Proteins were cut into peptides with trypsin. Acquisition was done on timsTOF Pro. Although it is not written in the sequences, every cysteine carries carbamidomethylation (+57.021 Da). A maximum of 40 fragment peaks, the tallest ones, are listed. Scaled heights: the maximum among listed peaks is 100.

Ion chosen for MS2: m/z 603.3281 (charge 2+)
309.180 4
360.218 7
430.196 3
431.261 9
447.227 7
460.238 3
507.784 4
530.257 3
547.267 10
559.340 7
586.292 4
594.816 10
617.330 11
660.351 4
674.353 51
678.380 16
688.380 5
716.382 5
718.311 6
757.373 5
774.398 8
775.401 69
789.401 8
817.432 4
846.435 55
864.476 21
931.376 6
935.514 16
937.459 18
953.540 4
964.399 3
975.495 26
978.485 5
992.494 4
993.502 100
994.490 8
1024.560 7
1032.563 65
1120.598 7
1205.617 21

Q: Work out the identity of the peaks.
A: 993.50 (y10), 775.40 (y8), 846.44 (y9), 674.35 (y7), 975.50 (y10-18), 617.33 (y6), 594.82 (precursor-17^2+), 431.26 (b4), 447.23 (y4), 430.20 (y4-17)

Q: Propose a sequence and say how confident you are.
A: {"VIFATGGITNGR": "99%"}

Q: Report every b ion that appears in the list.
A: b4.